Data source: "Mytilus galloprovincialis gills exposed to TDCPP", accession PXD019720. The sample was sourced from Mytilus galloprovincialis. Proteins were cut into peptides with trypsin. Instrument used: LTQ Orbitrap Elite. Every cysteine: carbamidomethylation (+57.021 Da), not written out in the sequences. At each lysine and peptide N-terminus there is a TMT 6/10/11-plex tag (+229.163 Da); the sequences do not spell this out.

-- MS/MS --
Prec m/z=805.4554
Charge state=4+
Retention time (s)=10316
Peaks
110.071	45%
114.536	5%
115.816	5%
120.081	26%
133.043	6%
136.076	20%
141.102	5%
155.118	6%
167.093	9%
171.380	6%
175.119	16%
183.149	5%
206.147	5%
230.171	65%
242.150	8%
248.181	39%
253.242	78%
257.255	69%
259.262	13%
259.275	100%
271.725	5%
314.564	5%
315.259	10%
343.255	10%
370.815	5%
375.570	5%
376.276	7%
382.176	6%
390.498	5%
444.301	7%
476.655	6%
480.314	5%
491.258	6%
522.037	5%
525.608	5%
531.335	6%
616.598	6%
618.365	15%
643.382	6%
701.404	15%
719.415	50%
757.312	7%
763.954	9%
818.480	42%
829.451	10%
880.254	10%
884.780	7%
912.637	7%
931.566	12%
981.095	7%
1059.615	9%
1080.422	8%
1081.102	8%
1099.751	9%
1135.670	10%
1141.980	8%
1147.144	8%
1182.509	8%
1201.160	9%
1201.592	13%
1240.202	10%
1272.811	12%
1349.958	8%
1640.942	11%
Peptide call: LTSSTVLGACGFHGDTLTLTKILQAR (90%)
Modifications: only the fixed ones; Mass error: +0.8 ppm; Matched intensity: 38%; Backbone bonds with an ion: 10 of 25; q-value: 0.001; Protein's organism: Mytilus galloprovincialis; Residues whose order the peaks leave open: G8-A9, C10-L17, T18-A25
Peak labels:
110.07: imm(H)
120.08: imm(F)
133.04: imm(C(cam))
175.12: y1
230.17: whole tag
242.15: int. LGA
315.26: a1
343.26: b1
444.30: b2
531.34: b3
618.37: b4
701.40: b5-H2O
719.42: b5
818.48: b6
931.57: b7
1059.62: b9
1201.16: y20^2
1272.81: y9